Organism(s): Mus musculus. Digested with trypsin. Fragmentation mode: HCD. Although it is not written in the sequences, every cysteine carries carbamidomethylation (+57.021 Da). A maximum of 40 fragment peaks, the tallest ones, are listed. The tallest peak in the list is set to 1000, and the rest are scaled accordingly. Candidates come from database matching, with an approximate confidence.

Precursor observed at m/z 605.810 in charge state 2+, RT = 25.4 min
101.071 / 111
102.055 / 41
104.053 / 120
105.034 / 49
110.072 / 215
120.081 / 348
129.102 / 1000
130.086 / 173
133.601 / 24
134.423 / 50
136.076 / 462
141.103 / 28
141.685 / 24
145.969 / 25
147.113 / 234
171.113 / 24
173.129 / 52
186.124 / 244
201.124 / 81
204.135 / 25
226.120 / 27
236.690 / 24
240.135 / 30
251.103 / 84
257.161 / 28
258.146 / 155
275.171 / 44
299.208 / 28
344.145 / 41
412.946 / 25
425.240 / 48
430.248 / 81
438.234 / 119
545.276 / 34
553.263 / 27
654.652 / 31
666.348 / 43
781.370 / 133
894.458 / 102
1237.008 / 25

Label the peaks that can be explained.
mz,ion
101.071,Imm-Q
104.053,Imm-M
129.102,y1-H2O
130.086,y1-NH3
136.076,Imm-Y
147.113,y1
257.161,y2-H2O
258.146,y2-NH3
275.171,y2
299.208,internal GKI
344.145,internal DID
430.248,b4
438.234,y3
545.276,b5
553.263,y4
666.348,y5
781.370,y6
894.458,y7

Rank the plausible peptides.
MGKIDIDYQK (0.99)

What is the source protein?
Splicing factor 3B subunit 2 (Sf3b2, Q3UJB0), residues 544 to 553.

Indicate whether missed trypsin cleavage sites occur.
n = 1; after K3.